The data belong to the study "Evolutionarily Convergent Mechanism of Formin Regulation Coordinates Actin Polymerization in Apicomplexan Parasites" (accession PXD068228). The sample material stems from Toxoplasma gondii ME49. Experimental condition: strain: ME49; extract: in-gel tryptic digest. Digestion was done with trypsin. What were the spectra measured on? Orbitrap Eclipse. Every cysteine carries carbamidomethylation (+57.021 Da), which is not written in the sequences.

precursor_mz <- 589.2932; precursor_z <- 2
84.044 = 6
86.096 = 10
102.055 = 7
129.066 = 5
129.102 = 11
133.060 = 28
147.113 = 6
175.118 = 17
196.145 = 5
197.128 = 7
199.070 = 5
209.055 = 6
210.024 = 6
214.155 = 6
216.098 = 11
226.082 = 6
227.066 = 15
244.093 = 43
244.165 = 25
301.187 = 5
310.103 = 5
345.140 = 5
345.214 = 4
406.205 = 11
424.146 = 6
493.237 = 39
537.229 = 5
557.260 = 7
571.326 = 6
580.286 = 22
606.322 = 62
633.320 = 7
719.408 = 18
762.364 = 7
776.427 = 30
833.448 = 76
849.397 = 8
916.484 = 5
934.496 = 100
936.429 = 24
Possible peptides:
* DQTGGIISSGSR: very high
Mods: none
Calculated mass: 1176.5735 Da
Share of listed intensity explained: 71%
Protein match: Uncharacterized protein (TGME49_232800, S8EZP4)
Location: 775-786
Protein's organism: Toxoplasma gondii
Residues the ladder does not order: D1-Q2, S9-S11
Interpreted peaks:
mz,ion
175.118,y_1
406.205,y_4
493.237,y_5
606.322,y_6
719.408,y_7
776.427,y_8
833.448,y_9
934.496,y_10
244.093,b_2
345.140,b_3
916.484,y_10-H2O
226.082,b_2-H2O
227.066,b_2-NH3
216.098,a_2
580.286,parent-H2O 2+
84.044,immonium Q-NH3
86.096,immonium L/I